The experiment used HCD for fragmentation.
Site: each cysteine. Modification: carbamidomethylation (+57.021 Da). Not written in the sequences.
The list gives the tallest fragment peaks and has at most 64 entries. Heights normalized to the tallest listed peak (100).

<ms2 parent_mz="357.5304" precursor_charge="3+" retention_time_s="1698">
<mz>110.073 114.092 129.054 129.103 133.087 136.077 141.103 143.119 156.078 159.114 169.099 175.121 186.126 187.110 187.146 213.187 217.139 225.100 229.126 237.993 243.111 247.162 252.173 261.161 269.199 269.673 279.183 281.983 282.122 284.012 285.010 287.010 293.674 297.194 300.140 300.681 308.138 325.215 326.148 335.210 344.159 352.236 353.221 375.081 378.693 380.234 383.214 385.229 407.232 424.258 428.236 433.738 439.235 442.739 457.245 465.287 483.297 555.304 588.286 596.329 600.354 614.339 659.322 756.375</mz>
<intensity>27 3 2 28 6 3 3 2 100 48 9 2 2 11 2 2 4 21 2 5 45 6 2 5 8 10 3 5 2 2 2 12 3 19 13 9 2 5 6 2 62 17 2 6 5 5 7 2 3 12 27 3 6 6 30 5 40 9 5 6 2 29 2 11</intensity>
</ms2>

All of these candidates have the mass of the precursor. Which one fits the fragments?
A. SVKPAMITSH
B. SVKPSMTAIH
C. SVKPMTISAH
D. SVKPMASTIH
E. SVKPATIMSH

The answer is A. Matches among the b and y ions: 13 for A, 6 for B, 6 for C, 9 for D and 9 for E.

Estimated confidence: firm, 99%
Interpreted peaks: y1+ at 156.08, y2+ at 243.11, y3+ at 344.16, y4+ at 457.25, y4++ at 229.13, y5+ at 588.29, y6+ at 659.32, y7+ at 756.38, y7++ at 378.69, y8++ at 442.74, b2+ at 187.11, b5+ at 483.30, b6+ at 614.34, y2-H2O+ at 225.10, y3-H2O+ at 326.15, y4-H2O+ at 439.24, y8-H2O++ at 433.74, b2-H2O+ at 169.10, b3-H2O+ at 297.19, b5-H2O+ at 465.29, b6-H2O+ at 596.33, a2+ at 159.11, internal PAM at 300.14, internal KPAM at 428.24, H immonium at 110.07